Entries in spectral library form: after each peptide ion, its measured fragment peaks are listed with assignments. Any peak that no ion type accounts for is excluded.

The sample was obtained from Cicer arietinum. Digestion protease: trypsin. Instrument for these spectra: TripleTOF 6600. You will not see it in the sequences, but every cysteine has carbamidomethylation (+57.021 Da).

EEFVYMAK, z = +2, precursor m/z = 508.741
mz: 120.082, int: 80 F immonium
mz: 136.075, int: 13 Y immonium
mz: 147.114, int: 13 y1
mz: 218.149, int: 30 y2
mz: 259.091, int: 13 b2
mz: 263.137, int: 9 int. VY
mz: 349.189, int: 37 y3
mz: 388.151, int: 30 b3-H2O
mz: 394.178, int: 6 int. VYM
mz: 487.223, int: 15 b4-H2O
mz: 512.252, int: 100 y4
mz: 611.317, int: 38 y5
mz: 650.273, int: 4 b5-H2O
mz: 758.390, int: 36 y6
Confidence in the match: very strong, 99%

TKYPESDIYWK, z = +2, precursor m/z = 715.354
mz: 129.104, int: 57 y1-H2O
mz: 147.110, int: 13 y1
mz: 159.092, int: 9 W immonium
mz: 212.136, int: 22 b2-H2O
mz: 230.153, int: 30 b2
mz: 316.150, int: 9 int. SDI
mz: 333.187, int: 13 y2
mz: 375.202, int: 22 b3-H2O
mz: 393.215, int: 65 b3
mz: 479.212, int: 13 int. SDIY
mz: 496.256, int: 30 y3
mz: 705.307, int: 17 int. PESDIY
mz: 811.412, int: 9 y6
mz: 940.453, int: 26 y7
mz: 1037.494, int: 100 y8
mz: 1097.495, int: 9 b9
mz: 1200.542, int: 30 y9
mz: 1283.605, int: 4 b10
Confidence in the match: very strong, 99%

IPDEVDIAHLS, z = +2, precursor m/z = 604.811
mz: 110.070, int: 100 H immonium
mz: 201.126, int: 57 y2-H2O
mz: 219.134, int: 29 y2
mz: 427.223, int: 57 y4
mz: 495.744, int: 100 b9++
mz: 651.307, int: 29 b6-H2O
mz: 655.344, int: 58 y6
mz: 669.307, int: 71 b6
mz: 853.442, int: 43 b8
mz: 883.448, int: 100 y8
mz: 980.458, int: 29 y9-H2O
mz: 998.474, int: 71 y9
mz: 1095.536, int: 44 y10
Confidence in the match: very strong, 99%